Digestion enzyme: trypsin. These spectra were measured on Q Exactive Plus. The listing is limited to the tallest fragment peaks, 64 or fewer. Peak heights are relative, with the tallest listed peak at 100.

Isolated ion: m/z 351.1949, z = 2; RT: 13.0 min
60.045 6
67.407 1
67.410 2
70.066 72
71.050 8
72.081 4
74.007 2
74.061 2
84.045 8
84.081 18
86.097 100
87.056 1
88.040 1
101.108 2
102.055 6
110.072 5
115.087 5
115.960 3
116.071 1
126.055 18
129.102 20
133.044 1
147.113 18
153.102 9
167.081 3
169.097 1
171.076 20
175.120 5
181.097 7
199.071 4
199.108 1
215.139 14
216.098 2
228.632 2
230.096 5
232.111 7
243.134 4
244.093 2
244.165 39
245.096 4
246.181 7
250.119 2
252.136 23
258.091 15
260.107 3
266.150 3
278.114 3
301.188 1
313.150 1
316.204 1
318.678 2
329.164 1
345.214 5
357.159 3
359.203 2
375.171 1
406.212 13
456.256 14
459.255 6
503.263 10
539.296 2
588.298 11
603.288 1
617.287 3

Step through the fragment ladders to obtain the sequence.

For the precursor at m/z 351.1949 in charge state 2+, the neutral mass is 700.375 Da.

Reading from the C-terminal end, the y series starts at water plus a proton (19.018):
y1 147.113: +128.095 = K
y2 244.165: +97.052 = P
y3 301.188: +57.023 = G
y5 459.255: +158.067 = a gap that may be A + S, or G + T (this step gives no order)
y6 588.298: +129.043 = E
Last y ion to MH+: 113.08 = L/I

What the steps support is LE[gap 158.067]GPK; they leave the rest open. L = Leu or Ile.

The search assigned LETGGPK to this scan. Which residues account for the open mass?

Gap 158.067 -> TG (158.069)
The peptide's calculated mass is 700.376 Da.

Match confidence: 90%
Peak identities:
70.066: immonium P
74.061: immonium T
84.045: immonium E-18
84.081: immonium K-17
86.097: immonium L/I
101.108: immonium K
102.055: immonium E
129.102: y_1-18
147.113: y_1
215.139: a_2
216.098: int(TGG)
243.134: b_2
244.165: y_2
301.188: y_3
313.150: int(TGGP)
459.255: y_5
588.298: y_6